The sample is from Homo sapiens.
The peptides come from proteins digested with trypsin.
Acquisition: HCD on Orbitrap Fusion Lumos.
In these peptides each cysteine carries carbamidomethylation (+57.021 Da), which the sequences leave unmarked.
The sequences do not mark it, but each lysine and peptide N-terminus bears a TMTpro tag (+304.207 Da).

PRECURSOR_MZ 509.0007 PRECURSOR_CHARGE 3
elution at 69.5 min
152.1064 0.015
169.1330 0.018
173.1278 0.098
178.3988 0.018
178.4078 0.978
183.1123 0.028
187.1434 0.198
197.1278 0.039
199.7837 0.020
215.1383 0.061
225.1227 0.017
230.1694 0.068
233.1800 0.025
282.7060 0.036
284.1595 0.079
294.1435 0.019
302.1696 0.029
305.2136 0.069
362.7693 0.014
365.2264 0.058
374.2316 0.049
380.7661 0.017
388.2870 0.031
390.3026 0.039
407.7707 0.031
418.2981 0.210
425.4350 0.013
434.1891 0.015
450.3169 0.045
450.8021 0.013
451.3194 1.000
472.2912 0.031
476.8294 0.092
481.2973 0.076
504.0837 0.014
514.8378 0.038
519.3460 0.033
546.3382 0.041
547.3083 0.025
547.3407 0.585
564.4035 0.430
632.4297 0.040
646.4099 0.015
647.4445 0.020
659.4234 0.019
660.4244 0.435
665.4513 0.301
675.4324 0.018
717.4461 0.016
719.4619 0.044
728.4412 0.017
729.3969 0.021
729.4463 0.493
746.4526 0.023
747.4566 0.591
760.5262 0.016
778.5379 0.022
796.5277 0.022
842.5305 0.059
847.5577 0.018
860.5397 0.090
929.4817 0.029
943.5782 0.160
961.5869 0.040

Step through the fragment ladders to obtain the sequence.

Precursor (3+) at m/z 509.0007: neutral mass 1523.980 Da.

Take water plus a proton (19.018) as the start and read the y series from the C-terminus:
y1 451.3194: +432.3016 = K(+304.21)
y2 564.4035: +113.0841 = L/I
y3 665.4513: +101.0478 = T
y4 778.5379: +113.0866 = L/I
Step from the last y ion to MH+: 746.45 = a gap (residues unknown)

b-ion ladder, read starting at the N-terminus, from a single proton (1.007):
b1 418.2981: +417.2908 = L/I with the terminal +304.21
b2 547.3407: +129.0426 = E
b3 660.4244: +113.0837 = L/I
b4 747.4566: +87.0322 = S
b5 860.5397: +113.0831 = L/I
b6 961.5869: +101.0472 = T
Step from the final b ion to the whole peptide (MH+ - H2O): 545.39 = a gap, perhaps K(+304.21) + L/I

The matching peptide is LELSLTLK; 1523.978 Da is its calculated mass. The mass differences alone cannot distinguish L from I.

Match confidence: almost certain, 99%
Peak labels:
- y1, 451.3194
- b4, 747.4566
- b2, 547.3407
- b4-H2O, 729.4463
- b3, 660.4244
- y2, 564.4035
- y3, 665.4513
- b1, 418.2981
- internal LT-CO, 187.1434
- b6-H2O, 943.5782
- b5, 860.5397
- internal SLT-H2O, 284.1595
- cleaved tag, 305.2136
- internal LT, 215.1383
- b5-H2O, 842.5305
- a4, 719.4619
- a3, 632.4297
- b6, 961.5869
- a1, 390.3026
- internal LT-H2O, 197.1278
- y2^2, 282.7060
- a2, 519.3460
- internal SLT, 302.1696
- y4, 778.5379
- y3-H2O, 647.4445
- y5-H2O, 847.5577
- y4-H2O^2, 380.7661
- y4-H2O, 760.5262